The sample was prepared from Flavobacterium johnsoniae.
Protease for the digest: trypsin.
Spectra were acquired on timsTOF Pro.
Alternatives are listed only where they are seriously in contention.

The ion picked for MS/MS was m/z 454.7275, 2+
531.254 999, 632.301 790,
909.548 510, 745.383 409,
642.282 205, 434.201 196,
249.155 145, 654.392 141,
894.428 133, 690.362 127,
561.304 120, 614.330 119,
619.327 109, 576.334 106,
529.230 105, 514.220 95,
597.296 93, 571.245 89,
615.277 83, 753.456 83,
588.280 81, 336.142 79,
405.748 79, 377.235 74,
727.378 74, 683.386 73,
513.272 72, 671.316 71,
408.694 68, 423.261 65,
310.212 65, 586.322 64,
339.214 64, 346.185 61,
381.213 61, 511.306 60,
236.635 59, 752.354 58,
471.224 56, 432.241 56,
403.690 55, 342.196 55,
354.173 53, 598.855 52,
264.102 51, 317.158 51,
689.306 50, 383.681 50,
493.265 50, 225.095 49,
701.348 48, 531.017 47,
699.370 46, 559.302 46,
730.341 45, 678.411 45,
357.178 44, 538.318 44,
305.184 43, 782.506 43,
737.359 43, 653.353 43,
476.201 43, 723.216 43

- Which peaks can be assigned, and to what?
  531.254 y5 | 632.301 y6 | 745.383 y7 | 434.201 y4 | 249.155 a2 | 514.220 y5-NH3 | 615.277 y6-NH3 | 727.378 y7-H2O

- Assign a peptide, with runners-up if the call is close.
  YLTPSDGR [99%]

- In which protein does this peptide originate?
  Glutamate dehydrogenase (SAMN05444388_109105, A0A1M5S2S7), residues 181 to 188; number of other genes with the same peptide: 1.